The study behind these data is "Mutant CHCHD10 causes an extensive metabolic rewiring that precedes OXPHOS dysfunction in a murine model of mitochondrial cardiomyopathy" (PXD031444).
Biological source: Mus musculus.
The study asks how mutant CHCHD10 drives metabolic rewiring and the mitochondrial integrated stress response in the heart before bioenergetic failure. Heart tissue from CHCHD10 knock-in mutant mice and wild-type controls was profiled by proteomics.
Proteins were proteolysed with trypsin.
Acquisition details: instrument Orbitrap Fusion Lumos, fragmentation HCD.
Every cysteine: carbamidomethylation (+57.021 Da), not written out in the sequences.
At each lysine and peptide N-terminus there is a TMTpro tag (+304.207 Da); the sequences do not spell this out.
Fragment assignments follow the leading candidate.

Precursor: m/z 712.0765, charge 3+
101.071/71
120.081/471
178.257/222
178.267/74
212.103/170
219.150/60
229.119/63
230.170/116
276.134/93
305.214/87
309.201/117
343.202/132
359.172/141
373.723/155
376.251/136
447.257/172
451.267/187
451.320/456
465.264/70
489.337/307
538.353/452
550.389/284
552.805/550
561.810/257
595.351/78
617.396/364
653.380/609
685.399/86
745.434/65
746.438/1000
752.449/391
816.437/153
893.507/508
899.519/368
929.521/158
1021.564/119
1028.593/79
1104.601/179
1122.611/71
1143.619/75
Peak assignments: 451.320 y(1) +K; 538.353 y(2) +S; 653.380 y(3) +D; 752.449 y(4) +V; 899.519 y(5) +F; 376.251 b(1) +A; 489.337 b(2) +I; 617.396 b(3) +Q; 746.438 b(4) +E; 893.507 b(5) +F; 1021.564 b(6) +Q; 1122.611 b(7) +T; 1104.601 b(7)-H2O; 276.134 int. FQ; 101.071 Imm-Q; 120.081 Imm-F; 305.214 cleaved tag
Match: AIQEFQTLFVDSK - high, 99%
PTMs: only the fixed ones
Precursor error: +5.1 ppm
Cleavages seen: 12 of 12
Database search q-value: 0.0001